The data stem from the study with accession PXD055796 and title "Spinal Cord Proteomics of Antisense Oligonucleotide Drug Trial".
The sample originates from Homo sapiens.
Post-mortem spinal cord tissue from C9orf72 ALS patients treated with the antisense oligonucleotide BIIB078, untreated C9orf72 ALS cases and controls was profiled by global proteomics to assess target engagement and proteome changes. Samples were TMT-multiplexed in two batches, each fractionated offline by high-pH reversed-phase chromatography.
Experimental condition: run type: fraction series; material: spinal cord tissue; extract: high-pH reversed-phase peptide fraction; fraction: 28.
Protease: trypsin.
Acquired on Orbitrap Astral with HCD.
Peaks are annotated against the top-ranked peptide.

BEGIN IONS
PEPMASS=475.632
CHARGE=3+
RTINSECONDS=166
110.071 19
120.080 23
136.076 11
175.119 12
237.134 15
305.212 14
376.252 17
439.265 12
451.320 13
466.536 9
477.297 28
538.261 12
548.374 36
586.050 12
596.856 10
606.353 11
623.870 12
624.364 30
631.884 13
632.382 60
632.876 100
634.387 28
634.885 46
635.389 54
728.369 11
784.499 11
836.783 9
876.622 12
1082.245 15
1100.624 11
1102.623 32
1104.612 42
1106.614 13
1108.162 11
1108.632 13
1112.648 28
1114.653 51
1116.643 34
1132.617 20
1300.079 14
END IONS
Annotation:
  548.374 y2
  624.364 b3
  477.297 b2
  120.080 imm F
  376.252 b1
  305.212 intact tag
  451.320 y1
  439.265 b5^2
  606.353 b3-H2O
  784.499 y4-NH3
ID: (tmtpro)-ATFPRPK(tmtpro) 99%
Elemental formula: C54[13C]14H111N13[15N]4O15
Theoretical neutral mass: 1423.8797 Da
Intensity explained: 21%
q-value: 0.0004
Protein: Pleckstrin homology domain-containing family A member 7 (PLEKHA7, Q6IQ23)
Residues whose order the peaks leave open: P4-R5